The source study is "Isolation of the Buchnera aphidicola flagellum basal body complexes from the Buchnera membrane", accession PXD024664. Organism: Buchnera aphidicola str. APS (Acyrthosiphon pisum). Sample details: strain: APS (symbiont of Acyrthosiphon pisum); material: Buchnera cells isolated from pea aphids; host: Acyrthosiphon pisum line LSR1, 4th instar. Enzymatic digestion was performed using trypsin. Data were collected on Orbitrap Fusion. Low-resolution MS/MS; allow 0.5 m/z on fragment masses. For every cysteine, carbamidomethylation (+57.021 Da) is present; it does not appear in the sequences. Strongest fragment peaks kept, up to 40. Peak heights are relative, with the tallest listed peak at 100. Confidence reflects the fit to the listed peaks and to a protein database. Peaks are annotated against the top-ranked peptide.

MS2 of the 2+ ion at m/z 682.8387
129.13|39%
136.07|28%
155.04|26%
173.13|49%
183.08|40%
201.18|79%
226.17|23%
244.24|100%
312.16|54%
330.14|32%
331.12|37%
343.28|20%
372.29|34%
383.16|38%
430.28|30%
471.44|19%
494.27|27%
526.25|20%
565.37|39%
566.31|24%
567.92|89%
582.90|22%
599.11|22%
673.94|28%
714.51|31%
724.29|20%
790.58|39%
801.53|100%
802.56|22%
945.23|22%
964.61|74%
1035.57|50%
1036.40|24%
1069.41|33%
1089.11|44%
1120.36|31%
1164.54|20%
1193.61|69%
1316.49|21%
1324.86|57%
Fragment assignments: 129.13 y(1)-H2O, 136.07 Imm-Y, 173.13 a(2), 183.08 b(2)-H2O, 201.18 b(2), 226.17 y(2)-H2O, 244.24 y(2), 312.16 b(3)-H2O, 330.14 b(3), 372.29 y(3), 383.16 b(4)-H2O, 471.44 y(4), 582.90 y(10)²⁺, 673.94 parent-H2O²⁺, 714.51 y(6), 801.53 y(7), 802.56 y(7)+i, 964.61 y(8), 1035.57 y(9), 1036.40 y(9)+i, 1164.54 y(10)
Sequences that fit:
1) EAEAYSNEVKPK | 99%
Mods: none | Theoretical neutral mass: 1363.6620 Da | Error: +0.6 ppm | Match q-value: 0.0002 | Protein: Protein HflK (hflK, P57631) | Protein positions: 254-265 | Measured neutral mass: 1363.663 Da